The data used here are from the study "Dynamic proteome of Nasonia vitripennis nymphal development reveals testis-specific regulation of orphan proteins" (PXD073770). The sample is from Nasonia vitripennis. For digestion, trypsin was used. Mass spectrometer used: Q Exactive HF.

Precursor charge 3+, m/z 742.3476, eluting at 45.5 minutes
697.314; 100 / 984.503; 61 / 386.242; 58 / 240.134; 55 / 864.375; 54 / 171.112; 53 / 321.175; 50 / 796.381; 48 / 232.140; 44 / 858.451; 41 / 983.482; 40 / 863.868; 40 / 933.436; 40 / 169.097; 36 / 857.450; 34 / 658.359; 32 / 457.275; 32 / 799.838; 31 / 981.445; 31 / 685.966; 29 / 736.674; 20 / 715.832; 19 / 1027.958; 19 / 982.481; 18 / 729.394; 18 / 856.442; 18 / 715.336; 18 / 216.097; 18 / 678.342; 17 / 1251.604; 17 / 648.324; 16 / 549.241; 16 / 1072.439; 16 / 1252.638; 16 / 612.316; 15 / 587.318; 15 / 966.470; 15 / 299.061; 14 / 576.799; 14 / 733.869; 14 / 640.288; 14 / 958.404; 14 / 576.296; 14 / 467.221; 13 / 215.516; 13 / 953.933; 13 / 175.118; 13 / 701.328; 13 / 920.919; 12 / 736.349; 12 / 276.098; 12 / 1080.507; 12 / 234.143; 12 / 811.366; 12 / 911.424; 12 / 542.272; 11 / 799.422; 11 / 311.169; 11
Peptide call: VATNLKDDC[Carbamidomethyl]QFHVGFGDSSK
Certainty: high, 99%
Precursor mass error: -0.4 ppm
Matched intensity: 41%
Precursor neutral mass: 2224.021 Da
Order not fixed by the main ion series: V1-A2, T3-L5, D7-Q10, F15-D17, S19-K20
Ion assignments: 234.14 [y2 +SK], 321.18 [y3 +S], 640.29 [y6 +FGD], 697.31 [y7 +G], 796.38 [y8 +V], 933.44 [y9 +H], 467.22 [y9++], 1080.51 [y10 +F], 799.84 [y14++], 863.87 [y15++ +K], 1027.96 [y18++ +TNL], 171.11 [b2 +VA], 715.34 [b12++], 911.42 [y16-H2O++], 736.35 [prec-H2O+++], 736.67 [prec-NH3+++], 457.28 [internal TNLK], 715.83 [b12++ M+1], 864.38 [y15++ M+1]